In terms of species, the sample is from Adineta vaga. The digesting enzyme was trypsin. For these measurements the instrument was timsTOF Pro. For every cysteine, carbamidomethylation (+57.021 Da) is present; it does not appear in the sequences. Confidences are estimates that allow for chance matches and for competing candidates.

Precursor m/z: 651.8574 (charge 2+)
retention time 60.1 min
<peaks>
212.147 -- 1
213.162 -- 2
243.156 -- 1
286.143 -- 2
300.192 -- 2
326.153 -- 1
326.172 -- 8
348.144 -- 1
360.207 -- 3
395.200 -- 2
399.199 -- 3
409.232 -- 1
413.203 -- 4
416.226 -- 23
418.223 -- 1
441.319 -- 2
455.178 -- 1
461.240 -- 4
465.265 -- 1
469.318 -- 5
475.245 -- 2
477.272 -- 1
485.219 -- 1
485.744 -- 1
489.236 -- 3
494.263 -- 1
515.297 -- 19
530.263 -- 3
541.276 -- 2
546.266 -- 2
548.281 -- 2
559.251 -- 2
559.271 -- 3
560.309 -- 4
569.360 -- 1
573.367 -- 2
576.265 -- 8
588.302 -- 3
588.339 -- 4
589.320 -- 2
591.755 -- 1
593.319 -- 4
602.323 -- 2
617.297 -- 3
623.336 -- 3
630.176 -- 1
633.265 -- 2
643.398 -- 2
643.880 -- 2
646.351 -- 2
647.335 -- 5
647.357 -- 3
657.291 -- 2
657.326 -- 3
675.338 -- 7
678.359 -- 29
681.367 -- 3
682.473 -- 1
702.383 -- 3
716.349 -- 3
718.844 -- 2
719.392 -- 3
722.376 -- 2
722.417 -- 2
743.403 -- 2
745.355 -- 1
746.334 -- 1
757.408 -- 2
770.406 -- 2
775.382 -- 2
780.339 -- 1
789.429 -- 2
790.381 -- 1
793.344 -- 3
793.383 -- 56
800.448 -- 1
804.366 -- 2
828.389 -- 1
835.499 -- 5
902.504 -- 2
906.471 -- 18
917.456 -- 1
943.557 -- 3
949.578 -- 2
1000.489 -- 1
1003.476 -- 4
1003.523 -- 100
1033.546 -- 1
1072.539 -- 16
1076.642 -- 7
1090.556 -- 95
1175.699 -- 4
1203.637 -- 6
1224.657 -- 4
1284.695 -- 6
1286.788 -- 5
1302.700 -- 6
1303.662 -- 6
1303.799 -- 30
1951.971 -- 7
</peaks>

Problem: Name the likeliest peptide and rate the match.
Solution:
- VLSPLDYVGPSR: 99%

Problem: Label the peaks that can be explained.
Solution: 416.226 is y4+, 515.297 is y5+, 678.359 is y6+, 793.383 is y7+, 906.471 is y8+, 1003.523 is y9+, 1090.556 is y10+, 1203.637 is y11+, 602.323 is y11++, 213.162 is b2+, 300.192 is b3+, 399.199 is y4-NH3+, 775.382 is y7-H2O+, 1072.539 is y10-H2O+, 593.319 is y11-H2O++, 770.406 is b7-H2O+, 1302.700 is p+, 326.172 is internal PLD, 413.203 is internal SPLD, 489.236 is internal PLDY, 588.302 is internal PLDYV

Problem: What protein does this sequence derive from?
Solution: Uncharacterized protein (XAT740_LOCUS56654, A0A816F9Q2, Adineta ricciae), residues 250 to 261 (not unique: other genes encoding it, 6).

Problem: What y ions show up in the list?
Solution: y4, y5, y6, y7, y8, y9, y10 and y11.

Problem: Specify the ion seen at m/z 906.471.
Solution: The peak at m/z 906.471 is assigned to y8+, which represents the last 8 residues (LDYVGPSR), charge 1+.

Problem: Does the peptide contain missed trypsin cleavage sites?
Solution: No.